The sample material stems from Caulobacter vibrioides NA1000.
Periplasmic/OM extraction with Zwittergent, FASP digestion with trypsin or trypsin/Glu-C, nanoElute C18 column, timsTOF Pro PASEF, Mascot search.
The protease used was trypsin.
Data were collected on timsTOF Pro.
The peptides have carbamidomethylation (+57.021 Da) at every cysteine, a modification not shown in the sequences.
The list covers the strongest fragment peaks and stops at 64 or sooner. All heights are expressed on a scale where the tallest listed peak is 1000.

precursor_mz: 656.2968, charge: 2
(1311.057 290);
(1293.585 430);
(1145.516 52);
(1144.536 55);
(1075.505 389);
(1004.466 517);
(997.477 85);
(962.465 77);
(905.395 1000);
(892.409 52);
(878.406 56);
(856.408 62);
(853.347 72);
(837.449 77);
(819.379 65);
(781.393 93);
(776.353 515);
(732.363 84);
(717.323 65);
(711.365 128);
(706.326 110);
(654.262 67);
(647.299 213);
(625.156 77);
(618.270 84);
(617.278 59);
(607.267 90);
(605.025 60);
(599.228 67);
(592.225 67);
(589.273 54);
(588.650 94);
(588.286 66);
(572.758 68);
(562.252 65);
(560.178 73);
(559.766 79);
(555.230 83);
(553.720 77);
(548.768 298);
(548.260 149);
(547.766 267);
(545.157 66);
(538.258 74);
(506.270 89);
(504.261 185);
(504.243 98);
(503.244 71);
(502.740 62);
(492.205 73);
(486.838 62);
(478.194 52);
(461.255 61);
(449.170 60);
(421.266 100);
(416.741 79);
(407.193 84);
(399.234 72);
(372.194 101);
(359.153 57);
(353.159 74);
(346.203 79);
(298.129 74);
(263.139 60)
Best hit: KQDDFAAEVASM
Certainty: almost certain
Calculated monoisotopic mass: 1310.5813 Da | Bond coverage: 6 of 11 | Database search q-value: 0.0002 | Organism: Caulobacter vibrioides | Neutral mass: 1310.579 Da | Termini: one end was not made by the enzyme
Fragment ions: 353.159: b6^2; 372.194: b3; 407.193: y4; 502.740: b9^2; 503.244: b9^2 M+1; 538.258: b10^2; 572.758: b11-18^2; 589.273: y6-18; 607.267: y6; 647.299: p-18^2; 776.353: b7; 905.395: b8; 1004.466: b9; 1075.505: b10; 1144.536: b11-18; 1145.516: b11-17